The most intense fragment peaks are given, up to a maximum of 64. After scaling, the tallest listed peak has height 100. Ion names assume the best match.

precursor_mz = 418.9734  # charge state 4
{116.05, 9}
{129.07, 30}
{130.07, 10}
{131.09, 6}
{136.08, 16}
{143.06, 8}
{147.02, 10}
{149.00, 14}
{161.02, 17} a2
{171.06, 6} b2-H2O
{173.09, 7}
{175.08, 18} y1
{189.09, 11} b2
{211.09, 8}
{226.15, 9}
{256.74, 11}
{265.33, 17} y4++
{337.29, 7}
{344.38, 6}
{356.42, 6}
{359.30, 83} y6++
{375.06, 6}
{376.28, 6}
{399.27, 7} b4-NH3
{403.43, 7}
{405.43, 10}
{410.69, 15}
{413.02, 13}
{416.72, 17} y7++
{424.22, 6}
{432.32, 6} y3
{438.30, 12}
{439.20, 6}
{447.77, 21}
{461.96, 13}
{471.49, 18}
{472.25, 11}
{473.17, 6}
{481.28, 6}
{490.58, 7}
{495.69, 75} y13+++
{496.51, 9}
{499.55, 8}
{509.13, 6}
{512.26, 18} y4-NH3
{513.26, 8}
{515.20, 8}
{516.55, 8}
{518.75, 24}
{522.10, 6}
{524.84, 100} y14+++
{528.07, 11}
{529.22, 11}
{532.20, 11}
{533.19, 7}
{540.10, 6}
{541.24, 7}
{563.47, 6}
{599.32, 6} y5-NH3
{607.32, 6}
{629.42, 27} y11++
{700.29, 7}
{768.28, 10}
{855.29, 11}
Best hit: TSARPQSIDTSPTRR [99%]
Modified residues: none | Monoisotopic mass: 1671.8652 Da | Precursor mass error: -0.4 ppm | Cleavages seen: 8 of 14 | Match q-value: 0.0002 | Observed mass: 1671.864 Da | Order not shown by the fragments: A3-R4, P5-I8, T10-S11, T13-R14

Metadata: The study's record names Drosophila melanogaster and Homo sapiens. Sample details: strain: S2. Protease for the digest: trypsin. The instrument used was Orbitrap Fusion. Fragments were measured at unit resolution, so match them within 0.5 m/z.